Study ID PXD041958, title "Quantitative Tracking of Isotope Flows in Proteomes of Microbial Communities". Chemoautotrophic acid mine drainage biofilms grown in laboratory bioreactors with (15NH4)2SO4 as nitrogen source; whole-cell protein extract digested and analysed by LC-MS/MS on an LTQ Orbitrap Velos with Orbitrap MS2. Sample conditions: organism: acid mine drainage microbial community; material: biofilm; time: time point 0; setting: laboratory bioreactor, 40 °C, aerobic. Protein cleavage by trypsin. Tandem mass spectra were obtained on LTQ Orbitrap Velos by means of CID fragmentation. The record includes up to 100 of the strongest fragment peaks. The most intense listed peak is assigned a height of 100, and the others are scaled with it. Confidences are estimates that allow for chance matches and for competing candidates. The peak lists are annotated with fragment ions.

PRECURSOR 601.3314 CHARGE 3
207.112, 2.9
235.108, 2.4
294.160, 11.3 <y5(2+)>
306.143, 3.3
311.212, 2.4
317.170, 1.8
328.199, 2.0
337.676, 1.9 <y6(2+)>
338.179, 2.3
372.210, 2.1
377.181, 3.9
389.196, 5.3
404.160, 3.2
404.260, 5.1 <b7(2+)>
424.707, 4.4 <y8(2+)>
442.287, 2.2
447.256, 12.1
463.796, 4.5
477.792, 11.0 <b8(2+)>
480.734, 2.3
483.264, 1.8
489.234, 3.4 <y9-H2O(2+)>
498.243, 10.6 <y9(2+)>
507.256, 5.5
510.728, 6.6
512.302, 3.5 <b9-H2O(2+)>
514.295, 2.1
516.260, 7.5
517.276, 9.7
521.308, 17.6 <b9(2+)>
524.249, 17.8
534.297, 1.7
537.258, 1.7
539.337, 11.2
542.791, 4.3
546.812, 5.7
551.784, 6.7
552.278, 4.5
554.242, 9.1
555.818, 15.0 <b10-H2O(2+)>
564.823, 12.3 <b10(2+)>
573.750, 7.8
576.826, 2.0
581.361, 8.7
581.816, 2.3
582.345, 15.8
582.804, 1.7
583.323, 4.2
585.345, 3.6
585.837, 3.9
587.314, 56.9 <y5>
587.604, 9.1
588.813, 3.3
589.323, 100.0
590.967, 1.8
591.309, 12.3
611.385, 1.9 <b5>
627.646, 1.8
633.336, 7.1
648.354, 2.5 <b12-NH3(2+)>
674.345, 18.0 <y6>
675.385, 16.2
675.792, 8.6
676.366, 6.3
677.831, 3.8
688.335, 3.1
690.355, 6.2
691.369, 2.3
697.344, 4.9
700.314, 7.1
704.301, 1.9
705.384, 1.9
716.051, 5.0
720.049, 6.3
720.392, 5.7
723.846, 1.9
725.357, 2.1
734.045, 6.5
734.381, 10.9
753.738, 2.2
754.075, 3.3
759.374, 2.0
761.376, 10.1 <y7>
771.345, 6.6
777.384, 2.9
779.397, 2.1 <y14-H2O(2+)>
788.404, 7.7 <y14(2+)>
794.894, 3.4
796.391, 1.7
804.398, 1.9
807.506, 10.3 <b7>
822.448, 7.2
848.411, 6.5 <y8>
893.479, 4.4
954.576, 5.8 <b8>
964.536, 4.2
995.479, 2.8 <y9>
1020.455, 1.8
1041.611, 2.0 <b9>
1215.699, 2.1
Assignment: ILDRLPVFSSSPDLSR 90%
Mods: none | Chemical formula: C80H132N22O25 | Theoretical neutral mass: 1800.9734 Da | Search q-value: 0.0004 | Stretches of unproven order: D3-L5, P6-V7, P12-R16